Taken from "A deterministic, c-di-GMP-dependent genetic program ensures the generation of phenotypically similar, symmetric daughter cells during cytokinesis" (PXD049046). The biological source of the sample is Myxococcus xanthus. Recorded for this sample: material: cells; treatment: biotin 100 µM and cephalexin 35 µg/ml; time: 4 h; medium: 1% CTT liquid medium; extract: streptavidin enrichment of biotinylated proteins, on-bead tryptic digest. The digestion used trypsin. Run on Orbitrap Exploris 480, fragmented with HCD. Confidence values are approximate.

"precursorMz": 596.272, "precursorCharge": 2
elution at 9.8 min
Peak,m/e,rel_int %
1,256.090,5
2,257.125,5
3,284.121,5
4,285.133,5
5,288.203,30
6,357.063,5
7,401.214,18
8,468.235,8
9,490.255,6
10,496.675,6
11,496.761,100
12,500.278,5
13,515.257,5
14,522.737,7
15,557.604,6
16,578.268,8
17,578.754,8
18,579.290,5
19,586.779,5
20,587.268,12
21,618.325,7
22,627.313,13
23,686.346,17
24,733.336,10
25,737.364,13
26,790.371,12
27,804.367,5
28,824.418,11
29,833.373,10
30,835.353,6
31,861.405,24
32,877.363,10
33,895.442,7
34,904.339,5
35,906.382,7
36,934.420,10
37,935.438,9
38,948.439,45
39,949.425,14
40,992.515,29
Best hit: DGTQYHSDLR
P(correct): 0.90
Chemical formula: C49H74N16O19
Calculated mass: 1190.5316 Da
Bond coverage: 4 of 9
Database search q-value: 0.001
Protein match: Glutamine synthetase (glnA, Q1DDV0)
Location: 132-141
Species: Myxococcus xanthus
Ion assignments:
256.090	b3-H2O
288.203	y2
490.255	y4
587.268	precursor-H2O++
627.313	y5
790.371	y6
904.339	b8